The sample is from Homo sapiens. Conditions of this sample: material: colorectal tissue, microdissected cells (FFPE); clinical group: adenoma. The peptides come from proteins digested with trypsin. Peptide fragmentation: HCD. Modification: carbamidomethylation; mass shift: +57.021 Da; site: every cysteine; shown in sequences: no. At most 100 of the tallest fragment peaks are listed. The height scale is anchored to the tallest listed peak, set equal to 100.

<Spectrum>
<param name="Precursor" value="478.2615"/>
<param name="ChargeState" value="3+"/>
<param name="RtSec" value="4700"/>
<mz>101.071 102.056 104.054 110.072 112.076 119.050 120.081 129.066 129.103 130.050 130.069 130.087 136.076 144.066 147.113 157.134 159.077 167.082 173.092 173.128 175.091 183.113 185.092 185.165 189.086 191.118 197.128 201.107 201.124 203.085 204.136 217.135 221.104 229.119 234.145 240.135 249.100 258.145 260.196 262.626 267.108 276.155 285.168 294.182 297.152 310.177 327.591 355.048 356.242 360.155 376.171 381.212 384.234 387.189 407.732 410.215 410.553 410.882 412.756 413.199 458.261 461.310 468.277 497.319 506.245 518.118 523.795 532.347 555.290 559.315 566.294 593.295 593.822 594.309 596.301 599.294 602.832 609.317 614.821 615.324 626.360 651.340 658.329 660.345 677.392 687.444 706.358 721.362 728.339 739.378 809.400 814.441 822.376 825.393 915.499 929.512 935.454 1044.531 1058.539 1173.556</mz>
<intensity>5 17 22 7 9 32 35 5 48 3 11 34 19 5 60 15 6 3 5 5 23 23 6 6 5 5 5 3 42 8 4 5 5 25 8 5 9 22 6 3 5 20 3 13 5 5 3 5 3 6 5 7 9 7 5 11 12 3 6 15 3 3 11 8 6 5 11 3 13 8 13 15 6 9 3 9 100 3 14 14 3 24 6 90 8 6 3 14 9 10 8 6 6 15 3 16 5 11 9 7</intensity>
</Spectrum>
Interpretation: LDSAARLSLTEEK 0.99
Monoisotopic mass: 1431.7569 Da
Error: +4.0 ppm
Backbone bonds with an ion: 9 of 12
From protein: ATP-binding cassette sub-family D member 1 (ABCD1, P33897)
Residues: 684-696
Observed mass: 1431.763 Da
Annotated peaks:
147.113 y1+
276.155 y2+
506.245 y4+
706.358 y6+
523.795 y9++
559.315 y10++
602.832 y11++
660.345 y12++
229.119 b2+
387.189 b4+
814.441 b8+
129.103 y1-H2O+
130.087 y1-NH3+
258.145 y2-H2O+
130.069 y2-NH3++
593.822 y11-H2O++
651.340 y12-H2O++
201.124 a2+
159.077 int SA
102.056 Imm-E